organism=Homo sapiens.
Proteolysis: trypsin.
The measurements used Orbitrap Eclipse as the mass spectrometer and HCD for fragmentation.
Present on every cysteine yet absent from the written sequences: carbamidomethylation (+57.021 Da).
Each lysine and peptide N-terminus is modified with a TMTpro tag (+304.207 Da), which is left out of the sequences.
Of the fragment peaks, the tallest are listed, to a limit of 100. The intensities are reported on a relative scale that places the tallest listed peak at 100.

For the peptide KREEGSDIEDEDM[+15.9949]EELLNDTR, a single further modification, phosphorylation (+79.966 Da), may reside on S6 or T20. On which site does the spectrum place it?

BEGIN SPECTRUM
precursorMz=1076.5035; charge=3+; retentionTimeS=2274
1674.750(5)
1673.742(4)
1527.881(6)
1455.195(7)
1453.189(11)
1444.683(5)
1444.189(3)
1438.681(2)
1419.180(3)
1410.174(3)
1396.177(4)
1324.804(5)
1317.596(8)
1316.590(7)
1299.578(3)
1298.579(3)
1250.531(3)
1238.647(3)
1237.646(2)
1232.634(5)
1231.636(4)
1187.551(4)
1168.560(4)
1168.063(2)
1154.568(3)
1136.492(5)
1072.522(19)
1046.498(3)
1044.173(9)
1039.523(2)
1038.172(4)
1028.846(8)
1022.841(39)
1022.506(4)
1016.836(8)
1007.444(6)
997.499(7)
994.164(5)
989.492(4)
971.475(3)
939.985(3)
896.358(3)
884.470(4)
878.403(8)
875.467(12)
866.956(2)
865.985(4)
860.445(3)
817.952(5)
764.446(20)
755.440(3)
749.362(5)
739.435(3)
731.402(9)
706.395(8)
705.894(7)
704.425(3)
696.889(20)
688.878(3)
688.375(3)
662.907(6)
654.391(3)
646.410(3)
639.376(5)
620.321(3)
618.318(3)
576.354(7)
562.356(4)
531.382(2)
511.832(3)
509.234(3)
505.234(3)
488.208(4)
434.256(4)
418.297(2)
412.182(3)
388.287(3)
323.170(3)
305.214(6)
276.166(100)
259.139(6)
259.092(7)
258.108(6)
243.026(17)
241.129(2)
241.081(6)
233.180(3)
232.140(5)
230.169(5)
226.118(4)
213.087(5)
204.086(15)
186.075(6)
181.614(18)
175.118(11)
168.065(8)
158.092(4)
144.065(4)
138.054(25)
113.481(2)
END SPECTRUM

Evidence: y2 at 276.166, y6 at 731.402 and y8 at 989.492. Fits S6. Does not fit T20. The position is S6, as in KREEGS[+79.9663]DIEDEDM[+15.9949]EELLNDTR.

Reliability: 0.99
Fragment assignments:
- y2, 276.166
- b7-H3PO4²⁺, 696.889
- y9-CH4SO, 1072.522
- b10-H3PO4²⁺, 875.467
- y1, 175.118
- y6, 731.402
- y11-CH4SO+i, 1317.596
- y11-CH4SO, 1316.590
- b4²⁺, 576.354
- b12-H3PO4²⁺, 997.499
- tag ion, 305.214
- y2-NH3, 259.139
- y14-CH4SO+i, 1674.750
- b6-H3PO4²⁺, 639.376
- b9-H3PO4²⁺, 817.952
- y8, 989.492
- y10-CH4SO, 1187.551
- y1-NH3, 158.092
- y14-CH4SO, 1673.742
- y4-NH3, 488.208
- b3²⁺, 511.832
- y7, 860.445
- y4, 505.234
- y5, 618.318
- b11-H3PO4²⁺, 939.985
- y8-H2O, 971.475